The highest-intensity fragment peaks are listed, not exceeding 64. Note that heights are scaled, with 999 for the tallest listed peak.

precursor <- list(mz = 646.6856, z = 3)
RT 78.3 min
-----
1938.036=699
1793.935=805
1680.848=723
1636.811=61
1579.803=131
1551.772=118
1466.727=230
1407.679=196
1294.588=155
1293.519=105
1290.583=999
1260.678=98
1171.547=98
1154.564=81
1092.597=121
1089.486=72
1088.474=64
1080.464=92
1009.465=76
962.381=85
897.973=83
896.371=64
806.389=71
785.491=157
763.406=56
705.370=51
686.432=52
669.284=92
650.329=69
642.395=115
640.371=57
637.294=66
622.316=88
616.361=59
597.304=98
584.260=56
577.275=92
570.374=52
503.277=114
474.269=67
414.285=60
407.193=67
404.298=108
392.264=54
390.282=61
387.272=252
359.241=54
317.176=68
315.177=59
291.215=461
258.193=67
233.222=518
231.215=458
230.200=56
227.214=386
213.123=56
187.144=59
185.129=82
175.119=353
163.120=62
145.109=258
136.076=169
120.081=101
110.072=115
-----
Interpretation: (+144.10)-ITIGSSAQNDAVLDVIR with a sodium ion in place of a proton (+21.982 Da); the site is not settled, very weak
Interpreted peaks: y1 at 175.119; y3 at 387.272; y7 at 785.491; y14 at 1466.727; y15 at 1579.803; y16 at 1680.848; b1 at 258.193; b2 at 359.241; b14 at 1551.772; a1 at 230.200; prec at 1938.036; whole tag at 145.109

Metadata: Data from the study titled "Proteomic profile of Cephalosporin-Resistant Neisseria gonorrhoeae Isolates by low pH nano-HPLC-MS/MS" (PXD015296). This sample is of Neisseria gonorrhoeae origin. The sample: material: cells; medium: GC agar; time: 20 h growth; extract: whole-cell lysate, tryptic peptides; itraq channels: reference strain ATCC 49226 (114) and three cephalosporin-resistant clinical isolates (115, 116, 117). Digestion: trypsin. Spectra from Q Exactive.